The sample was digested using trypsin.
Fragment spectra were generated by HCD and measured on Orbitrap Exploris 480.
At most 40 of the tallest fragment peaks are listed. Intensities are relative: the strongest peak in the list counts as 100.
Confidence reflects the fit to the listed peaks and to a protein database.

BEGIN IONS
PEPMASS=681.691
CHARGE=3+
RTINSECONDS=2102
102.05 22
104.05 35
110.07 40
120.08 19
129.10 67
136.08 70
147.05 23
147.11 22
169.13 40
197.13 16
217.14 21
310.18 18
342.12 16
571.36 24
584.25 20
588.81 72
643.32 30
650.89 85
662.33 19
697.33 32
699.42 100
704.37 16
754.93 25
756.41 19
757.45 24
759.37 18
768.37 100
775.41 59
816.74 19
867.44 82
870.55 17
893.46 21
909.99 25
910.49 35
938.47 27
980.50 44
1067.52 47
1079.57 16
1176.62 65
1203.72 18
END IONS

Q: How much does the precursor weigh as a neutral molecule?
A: 2042.051 Da, i.e. (m/z − 1.00728) × 3.

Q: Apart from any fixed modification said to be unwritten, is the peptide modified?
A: Reportable modification: yes; oxidation on M1.

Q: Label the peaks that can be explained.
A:
| m/z | ion |
|---|---|
| 102.05 | imm E |
| 104.05 | imm M |
| 110.07 | imm H |
| 120.08 | imm F |
| 129.10 | y1-H2O |
| 136.08 | imm Y |
| 147.11 | y1 |
| 169.13 | int(VP-CO) |
| 197.13 | int(VP) |
| 310.18 | y2 |
| 342.12 | b3 |
| 584.25 | b5 |
| 588.81 | y9 2+ |
| 643.32 | y4 |
| 697.33 | b6 |
| 704.37 | b7-CH4SO |
| 756.41 | y5 |
| 768.37 | b7 |
| 867.44 | b8 |
| 893.46 | y6 |
| 980.50 | y7 |
| 1079.57 | y8 |
| 1176.62 | y9 |

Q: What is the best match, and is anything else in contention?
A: M(ox)GHIELAVPVSHIWFYK 98%
Probable second peptide in the scan: YRVDGALYEMQPPPVHLSVPVISR (4+, m/z 681.62): y5 571.36, b6 662.33, b7 775.41, b8 938.47, b9 1067.52, y11 1203.72